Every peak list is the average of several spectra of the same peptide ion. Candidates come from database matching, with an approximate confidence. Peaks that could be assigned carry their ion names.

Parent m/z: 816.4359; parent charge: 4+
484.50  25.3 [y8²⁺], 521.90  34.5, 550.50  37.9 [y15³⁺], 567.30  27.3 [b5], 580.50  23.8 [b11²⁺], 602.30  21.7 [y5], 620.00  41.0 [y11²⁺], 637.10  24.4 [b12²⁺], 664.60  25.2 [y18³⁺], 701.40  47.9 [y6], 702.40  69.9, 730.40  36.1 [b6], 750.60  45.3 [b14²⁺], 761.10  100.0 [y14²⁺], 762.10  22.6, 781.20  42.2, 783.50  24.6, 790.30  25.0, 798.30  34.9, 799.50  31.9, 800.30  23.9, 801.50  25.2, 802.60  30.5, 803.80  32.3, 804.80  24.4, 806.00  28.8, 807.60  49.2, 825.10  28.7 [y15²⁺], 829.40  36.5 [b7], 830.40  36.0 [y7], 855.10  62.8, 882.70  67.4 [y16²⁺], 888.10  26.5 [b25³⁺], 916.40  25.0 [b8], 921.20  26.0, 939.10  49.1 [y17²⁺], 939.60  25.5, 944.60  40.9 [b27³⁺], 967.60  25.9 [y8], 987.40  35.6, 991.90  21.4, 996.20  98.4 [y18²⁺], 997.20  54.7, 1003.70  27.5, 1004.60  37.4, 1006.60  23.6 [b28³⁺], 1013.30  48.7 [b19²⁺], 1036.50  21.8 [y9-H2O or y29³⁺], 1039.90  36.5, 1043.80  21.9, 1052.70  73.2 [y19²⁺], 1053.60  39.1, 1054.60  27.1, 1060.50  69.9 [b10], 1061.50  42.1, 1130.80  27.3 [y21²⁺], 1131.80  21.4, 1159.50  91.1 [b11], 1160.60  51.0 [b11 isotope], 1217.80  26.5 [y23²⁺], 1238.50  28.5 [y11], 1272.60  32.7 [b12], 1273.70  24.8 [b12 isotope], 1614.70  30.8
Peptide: RPIAEYVSSGVINLDKPANPSSHEVVAWVK, probability 99%
Formula: C147H232N40O44; Theoretical neutral mass: 3261.7146 Da; Matched intensity: 58%; Bonds covered: 19 of 29; Protein: H/ACA ribonucleoprotein complex subunit cbf5 (cbf5, O14007); Protein's organism: Schizosaccharomyces pombe; Order taken from the database: R1-E5, P17-N19, P20-S22, V26-A27, V29-K30

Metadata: Derived from Schizosaccharomyces pombe. The spectra were recorded with CID fragmentation. MS2 resolution: low (0.5 m/z tolerance).